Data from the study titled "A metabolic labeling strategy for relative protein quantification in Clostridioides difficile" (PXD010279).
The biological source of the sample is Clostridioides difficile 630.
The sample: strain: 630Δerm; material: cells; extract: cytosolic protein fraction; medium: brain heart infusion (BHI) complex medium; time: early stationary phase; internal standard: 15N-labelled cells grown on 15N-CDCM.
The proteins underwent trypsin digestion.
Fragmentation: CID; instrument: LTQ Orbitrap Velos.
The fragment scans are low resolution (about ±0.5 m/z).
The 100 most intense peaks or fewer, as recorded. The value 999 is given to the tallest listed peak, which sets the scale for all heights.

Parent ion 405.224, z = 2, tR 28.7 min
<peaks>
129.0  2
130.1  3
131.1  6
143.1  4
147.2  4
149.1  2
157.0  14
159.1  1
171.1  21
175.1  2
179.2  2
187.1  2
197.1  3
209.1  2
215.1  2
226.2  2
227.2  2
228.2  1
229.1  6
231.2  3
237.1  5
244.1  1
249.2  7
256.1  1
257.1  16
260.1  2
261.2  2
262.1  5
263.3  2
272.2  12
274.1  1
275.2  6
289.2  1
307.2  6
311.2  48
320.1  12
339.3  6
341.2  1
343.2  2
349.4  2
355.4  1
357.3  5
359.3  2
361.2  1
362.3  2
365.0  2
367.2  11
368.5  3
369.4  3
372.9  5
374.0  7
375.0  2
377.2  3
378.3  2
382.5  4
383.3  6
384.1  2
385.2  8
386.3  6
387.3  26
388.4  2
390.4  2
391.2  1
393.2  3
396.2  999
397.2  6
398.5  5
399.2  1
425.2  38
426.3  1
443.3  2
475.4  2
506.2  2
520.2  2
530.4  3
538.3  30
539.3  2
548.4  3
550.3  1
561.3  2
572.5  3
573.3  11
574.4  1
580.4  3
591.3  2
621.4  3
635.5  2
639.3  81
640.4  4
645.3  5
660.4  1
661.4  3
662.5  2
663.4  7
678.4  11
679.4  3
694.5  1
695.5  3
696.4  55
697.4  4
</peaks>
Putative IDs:
1. LGTIYDK	0.99
Formula: C37H60N8O12
Monoisotopic mass: 808.4331 Da
Intensity explained: 78%
Backbone bonds with an ion: 4 of 6
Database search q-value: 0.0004
From protein: Glycine--tRNA ligase beta subunit (glyS, Q182B8)
Species: Clostridioides difficile
Stretches of unproven order: Y5-K7
Peak identities:
mz,ion
171.1,b2
311.2,y5-H2O++
396.2,precursor-H2O++
425.2,y3
426.3,y3 13C
538.3,y4
539.3,y4 13C
639.3,y5
640.4,y5 13C
696.4,y6
697.4,y6 13C